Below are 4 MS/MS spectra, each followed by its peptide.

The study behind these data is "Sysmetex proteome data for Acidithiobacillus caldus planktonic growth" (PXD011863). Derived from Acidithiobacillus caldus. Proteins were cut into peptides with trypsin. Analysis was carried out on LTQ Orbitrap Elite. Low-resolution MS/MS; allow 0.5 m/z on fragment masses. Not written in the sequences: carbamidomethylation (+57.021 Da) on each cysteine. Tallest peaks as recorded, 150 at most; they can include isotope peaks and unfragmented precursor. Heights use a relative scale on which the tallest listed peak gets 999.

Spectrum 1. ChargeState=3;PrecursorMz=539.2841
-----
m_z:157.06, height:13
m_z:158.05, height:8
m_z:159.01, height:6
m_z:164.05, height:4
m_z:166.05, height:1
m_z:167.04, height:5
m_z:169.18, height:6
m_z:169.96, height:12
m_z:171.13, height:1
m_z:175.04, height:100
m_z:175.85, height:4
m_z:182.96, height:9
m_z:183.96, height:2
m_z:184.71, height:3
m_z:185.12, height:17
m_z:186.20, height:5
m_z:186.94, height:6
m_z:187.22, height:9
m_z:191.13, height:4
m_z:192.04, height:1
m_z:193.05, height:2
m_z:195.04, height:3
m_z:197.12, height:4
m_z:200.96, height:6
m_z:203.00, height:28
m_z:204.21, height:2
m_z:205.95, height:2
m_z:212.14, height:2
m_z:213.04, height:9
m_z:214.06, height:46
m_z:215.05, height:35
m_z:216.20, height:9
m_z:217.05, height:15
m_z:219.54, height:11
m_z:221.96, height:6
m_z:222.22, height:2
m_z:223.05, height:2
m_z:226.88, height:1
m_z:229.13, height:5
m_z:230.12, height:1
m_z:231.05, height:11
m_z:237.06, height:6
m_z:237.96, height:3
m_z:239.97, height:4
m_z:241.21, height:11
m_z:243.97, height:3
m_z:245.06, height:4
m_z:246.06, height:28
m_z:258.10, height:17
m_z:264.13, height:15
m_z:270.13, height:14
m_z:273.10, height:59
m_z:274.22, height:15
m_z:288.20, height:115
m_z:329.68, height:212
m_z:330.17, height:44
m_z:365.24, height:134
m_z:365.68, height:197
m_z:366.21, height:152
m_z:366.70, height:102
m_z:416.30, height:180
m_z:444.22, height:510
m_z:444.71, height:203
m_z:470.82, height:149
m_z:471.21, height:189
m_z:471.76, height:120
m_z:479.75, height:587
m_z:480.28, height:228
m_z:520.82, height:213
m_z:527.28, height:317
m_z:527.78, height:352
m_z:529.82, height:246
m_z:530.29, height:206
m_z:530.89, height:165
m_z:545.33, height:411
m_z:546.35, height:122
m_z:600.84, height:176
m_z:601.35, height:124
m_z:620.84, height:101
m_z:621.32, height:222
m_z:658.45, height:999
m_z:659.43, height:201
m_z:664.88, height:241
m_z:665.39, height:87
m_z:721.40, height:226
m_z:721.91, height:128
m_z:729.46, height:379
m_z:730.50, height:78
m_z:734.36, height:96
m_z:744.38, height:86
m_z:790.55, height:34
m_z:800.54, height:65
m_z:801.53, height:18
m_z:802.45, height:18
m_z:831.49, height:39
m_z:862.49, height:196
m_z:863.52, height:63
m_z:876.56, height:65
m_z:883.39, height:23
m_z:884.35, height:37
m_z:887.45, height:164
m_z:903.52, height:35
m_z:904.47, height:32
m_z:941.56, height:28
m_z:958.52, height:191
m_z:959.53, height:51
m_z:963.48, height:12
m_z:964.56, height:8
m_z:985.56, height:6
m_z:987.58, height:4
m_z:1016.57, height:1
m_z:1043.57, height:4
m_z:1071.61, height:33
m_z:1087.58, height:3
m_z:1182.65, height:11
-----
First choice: LRSEESNAALEQIR (confident)
Intensity explained: 59% | Observed mass: 1614.830 Da
Assignments: y1 (175.04) | y2 (288.20) | y3 (416.30) | y4 (545.33) | y4^2 (273.10) | y5 (658.45) | y5^2 (329.68) | y6 (729.46) | y6^2 (365.24) | y7 (800.54) | b8 (887.45) | b8^2 (444.22) | b9 (958.52) | b9^2 (479.75) | b10 (1071.61) | b11^2 (600.84) | b13^2 (721.40) | y11-H2O^2 (621.32) | b9-NH3 (941.56) | b9-H2O^2 (470.82) | b10-H2O^2 or y4-H2O (527.28) | b12^2 or y12-H2O^2 (664.88) | y4 isotope (546.35) | y5 isotope (659.43) | y6 isotope (730.50) | y7 isotope (801.53) | b9 isotope (959.53)

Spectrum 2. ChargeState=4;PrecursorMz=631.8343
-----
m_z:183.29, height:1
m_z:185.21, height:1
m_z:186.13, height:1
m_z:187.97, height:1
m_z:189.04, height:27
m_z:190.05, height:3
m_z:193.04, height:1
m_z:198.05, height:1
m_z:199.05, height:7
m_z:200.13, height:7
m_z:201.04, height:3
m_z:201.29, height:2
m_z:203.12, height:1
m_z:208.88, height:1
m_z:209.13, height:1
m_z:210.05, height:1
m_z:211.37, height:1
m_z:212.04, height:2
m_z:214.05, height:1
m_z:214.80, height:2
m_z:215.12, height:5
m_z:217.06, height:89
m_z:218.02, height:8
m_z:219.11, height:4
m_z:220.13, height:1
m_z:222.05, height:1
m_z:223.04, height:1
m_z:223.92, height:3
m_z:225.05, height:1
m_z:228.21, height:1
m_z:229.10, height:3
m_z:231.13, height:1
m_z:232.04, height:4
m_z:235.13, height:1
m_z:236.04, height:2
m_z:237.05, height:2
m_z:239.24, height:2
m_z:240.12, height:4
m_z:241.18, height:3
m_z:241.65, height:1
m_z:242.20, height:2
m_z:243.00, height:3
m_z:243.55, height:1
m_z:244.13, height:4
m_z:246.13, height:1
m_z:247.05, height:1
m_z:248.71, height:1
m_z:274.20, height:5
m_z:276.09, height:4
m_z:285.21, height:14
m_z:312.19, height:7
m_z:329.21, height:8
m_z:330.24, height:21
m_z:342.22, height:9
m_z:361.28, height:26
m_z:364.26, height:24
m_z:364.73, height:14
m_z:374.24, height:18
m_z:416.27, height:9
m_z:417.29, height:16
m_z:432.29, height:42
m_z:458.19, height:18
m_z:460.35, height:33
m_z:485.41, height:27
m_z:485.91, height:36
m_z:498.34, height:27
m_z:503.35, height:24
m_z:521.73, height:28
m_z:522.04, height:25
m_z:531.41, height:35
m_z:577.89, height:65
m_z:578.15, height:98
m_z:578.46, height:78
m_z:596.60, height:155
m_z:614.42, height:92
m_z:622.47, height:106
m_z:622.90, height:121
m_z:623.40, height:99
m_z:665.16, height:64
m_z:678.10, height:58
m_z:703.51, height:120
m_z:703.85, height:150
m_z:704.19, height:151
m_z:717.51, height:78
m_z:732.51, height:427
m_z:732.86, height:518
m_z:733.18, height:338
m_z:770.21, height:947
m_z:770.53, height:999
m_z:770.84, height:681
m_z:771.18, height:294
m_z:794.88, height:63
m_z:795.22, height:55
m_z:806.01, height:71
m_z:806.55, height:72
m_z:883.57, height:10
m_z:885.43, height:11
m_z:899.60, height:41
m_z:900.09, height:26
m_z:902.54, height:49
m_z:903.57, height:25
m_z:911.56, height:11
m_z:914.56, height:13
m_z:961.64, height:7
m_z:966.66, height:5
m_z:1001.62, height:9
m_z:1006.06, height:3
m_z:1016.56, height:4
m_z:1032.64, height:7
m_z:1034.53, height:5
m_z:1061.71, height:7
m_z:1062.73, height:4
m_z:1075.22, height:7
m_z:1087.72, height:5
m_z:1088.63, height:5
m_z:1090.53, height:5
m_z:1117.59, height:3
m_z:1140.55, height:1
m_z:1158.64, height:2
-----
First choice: SEISDLLRPEHYDLEVLSPRR (fairly confident)
Intensity explained: 29% | Observed mass: 2523.308 Da
Assignments: y6^2 (364.26) | y8^2 (485.41) | y13^2 (806.01) | y17^3 (703.85) | y18^3 (732.86) | y19^3 (770.53) | b2 (217.06) | b3 (330.24) | b15^2 (899.60) | y4-NH3 (498.34) | a2 (189.04)

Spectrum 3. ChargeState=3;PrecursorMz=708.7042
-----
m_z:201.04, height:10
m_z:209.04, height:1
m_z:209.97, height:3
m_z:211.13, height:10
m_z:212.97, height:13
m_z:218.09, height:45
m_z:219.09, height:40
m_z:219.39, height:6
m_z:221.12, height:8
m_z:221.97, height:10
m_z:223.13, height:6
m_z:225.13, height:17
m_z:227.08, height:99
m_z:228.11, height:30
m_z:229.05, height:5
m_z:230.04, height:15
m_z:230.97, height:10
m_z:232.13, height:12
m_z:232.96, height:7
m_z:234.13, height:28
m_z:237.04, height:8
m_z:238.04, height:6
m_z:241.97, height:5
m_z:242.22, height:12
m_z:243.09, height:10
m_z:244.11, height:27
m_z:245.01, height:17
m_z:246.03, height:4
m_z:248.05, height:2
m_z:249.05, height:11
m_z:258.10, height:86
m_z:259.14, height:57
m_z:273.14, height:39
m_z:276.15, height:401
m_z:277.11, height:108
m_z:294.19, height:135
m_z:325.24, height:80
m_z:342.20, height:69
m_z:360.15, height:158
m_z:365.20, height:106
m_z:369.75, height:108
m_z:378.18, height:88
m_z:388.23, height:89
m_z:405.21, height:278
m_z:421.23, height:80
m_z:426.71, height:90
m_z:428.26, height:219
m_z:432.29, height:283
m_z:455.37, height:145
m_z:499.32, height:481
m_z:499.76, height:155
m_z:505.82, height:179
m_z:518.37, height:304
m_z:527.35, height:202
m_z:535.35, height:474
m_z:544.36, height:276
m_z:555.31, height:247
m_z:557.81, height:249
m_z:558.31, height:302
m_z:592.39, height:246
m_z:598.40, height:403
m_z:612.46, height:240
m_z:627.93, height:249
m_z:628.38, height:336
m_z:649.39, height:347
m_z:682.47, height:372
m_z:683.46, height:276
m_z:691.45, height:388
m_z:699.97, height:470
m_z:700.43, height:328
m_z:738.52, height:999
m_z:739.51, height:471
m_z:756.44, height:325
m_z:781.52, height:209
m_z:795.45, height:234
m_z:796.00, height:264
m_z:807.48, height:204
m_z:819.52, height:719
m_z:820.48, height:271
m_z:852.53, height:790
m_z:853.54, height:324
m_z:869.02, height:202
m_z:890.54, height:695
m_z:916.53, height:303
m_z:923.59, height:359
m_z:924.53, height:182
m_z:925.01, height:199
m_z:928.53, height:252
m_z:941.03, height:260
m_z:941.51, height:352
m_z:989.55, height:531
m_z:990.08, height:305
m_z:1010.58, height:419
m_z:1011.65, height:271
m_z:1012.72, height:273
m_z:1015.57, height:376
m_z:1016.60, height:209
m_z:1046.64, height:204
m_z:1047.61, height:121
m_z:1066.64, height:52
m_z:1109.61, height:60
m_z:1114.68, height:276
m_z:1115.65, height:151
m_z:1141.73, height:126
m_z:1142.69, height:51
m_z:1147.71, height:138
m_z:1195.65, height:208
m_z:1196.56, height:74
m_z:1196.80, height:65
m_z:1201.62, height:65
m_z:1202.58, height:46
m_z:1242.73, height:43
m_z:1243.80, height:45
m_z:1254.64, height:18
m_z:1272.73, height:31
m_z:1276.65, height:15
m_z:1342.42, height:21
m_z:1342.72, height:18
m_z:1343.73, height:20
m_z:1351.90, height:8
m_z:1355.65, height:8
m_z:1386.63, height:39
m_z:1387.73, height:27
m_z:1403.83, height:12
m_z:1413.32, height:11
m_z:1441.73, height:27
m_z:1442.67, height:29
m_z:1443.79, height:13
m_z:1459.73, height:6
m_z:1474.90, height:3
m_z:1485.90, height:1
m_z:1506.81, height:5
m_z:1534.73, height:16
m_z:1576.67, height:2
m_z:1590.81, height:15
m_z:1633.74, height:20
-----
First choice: LLDIDWSTAVSANPYLAFK (confident)
Intensity explained: 40% | Observed mass: 2123.091 Da
Assignments: y2 (294.19) | y3 (365.20) | y6 (738.52) | y6^2 (369.75) | y7 (852.53) | y7^2 (426.71) | y8 (923.59) | y9 (1010.58) | y9^2 (505.82) | y10 (1109.61) | y10^2 (555.31) | b3 (342.20) | b4 (455.37) | b6 (756.44) | b9 (1015.57) | b10 (1114.68) | b10^2 (557.81) | b11 (1201.62) | b12 (1272.73) | b13 (1386.63) | b18^2 (989.55) | y2-H2O (276.15) | b9-H2O^2 (499.32) | b11-H2O^2 (592.39) | b12-H2O^2 (627.93) | y6 isotope (739.51) | y7 isotope (853.54) | y8 isotope (924.53) | y9 isotope (1011.65) | b9 isotope (1016.60) | b10 isotope (1115.65) | b11 isotope (1202.58) | b13 isotope (1387.73)

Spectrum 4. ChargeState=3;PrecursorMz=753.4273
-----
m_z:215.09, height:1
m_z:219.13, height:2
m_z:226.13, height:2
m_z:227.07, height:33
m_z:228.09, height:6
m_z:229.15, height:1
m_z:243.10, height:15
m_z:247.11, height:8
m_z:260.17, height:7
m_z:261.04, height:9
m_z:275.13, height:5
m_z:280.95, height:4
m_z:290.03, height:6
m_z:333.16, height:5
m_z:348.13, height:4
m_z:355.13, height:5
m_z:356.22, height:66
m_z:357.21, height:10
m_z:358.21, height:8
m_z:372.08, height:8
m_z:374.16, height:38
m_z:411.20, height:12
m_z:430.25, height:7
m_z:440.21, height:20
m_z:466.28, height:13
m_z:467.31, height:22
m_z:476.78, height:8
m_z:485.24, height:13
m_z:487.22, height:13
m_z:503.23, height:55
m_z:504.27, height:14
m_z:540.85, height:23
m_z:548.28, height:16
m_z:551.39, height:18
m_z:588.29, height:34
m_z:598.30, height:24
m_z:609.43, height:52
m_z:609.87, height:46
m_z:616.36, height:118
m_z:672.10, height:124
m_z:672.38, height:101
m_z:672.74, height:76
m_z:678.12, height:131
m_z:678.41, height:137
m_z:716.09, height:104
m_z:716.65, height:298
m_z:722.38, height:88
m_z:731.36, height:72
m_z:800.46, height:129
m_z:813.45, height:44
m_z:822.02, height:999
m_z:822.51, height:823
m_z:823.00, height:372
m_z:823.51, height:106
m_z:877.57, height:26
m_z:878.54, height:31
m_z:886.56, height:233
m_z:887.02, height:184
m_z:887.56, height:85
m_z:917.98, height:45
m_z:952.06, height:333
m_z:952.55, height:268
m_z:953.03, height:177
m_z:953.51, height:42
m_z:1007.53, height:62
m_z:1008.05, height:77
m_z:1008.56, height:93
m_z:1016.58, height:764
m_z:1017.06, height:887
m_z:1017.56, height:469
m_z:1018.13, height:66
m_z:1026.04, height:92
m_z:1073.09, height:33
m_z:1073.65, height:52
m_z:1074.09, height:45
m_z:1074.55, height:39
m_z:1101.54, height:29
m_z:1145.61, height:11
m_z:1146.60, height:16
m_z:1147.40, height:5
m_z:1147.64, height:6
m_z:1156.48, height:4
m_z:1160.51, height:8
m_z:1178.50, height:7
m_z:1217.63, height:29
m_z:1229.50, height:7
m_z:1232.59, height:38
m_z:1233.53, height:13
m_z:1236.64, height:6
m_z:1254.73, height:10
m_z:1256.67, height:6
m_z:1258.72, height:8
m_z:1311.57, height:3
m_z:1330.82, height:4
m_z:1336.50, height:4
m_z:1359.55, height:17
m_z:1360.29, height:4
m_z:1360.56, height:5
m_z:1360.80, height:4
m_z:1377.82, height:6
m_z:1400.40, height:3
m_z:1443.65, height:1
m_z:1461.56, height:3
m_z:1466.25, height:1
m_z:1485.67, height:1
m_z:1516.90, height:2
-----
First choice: ILEMEPQSLHQRVPVILGAK (fairly confident)
Intensity explained: 35% | Observed mass: 2257.260 Da
Assignments: y10^2 (540.85) | y11 (1217.63) | y11^2 (609.43) | y15^2 (822.02) | y16^2 (886.56) | y17^2 (952.06) | y18^2 (1016.58) | y18^3 (678.41) | y19^2 (1073.09) | y19^3 (716.09) | b2 (227.07) | b3 (356.22) | b5 (616.36) | y16-H2O^2 (877.57) | y18-H2O^2 (1007.53) | b5-H2O (598.30) | a5 (588.29) | b3 isotope (357.21)